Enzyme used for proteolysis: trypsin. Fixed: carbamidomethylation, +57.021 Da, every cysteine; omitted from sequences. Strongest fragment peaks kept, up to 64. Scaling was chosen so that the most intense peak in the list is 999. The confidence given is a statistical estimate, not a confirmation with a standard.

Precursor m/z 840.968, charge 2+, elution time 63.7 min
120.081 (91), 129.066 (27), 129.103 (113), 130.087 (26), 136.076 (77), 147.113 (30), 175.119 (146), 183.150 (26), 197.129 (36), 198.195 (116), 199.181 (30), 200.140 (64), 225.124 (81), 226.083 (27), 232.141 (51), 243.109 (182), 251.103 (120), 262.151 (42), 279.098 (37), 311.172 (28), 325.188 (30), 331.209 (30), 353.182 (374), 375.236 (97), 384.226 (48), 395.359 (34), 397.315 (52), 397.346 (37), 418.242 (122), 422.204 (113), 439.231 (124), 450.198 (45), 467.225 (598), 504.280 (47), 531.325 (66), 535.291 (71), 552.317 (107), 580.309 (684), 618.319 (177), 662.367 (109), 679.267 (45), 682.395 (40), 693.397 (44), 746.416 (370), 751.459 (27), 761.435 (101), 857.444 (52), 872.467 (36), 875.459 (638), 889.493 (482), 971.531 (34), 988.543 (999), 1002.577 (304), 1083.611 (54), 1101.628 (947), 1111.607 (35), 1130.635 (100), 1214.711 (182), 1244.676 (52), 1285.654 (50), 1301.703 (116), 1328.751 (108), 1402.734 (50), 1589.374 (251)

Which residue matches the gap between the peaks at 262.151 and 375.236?
Delta = 113.085; match: leucine or isoleucine (L/I) (residue mass 113.084).

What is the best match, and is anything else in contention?
(pyro)-QLQNLLLEKNELSR
Chance of being right: 0.99

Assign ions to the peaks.
988.543: y8
1101.628: y9
580.309: b5
875.459: y7
467.225: b4
353.182: b3
746.416: y6
243.109: int. QN
1214.711: y10
618.319: y5
175.119: y1
439.231: a4
1328.751: y11
552.317: a5
375.236: y3
225.124: b2
1083.611: y9-H2O
857.444: y7-H2O
504.280: y4
450.198: b4-NH3
693.397: b6
262.151: y2
197.129: a2
325.188: a3
Probable second peptide in the scan: DYTGNQIQVMLSVGR, charge 2, m/z 840.92; its peaks: y2 232.141, b2 279.098, y3 331.209, y4 418.242, y5 531.325, y6 662.367, b6 679.267, y7 761.435, y8 889.493, y9 1002.577, y10 1130.635, y11 1244.676, y12 1301.703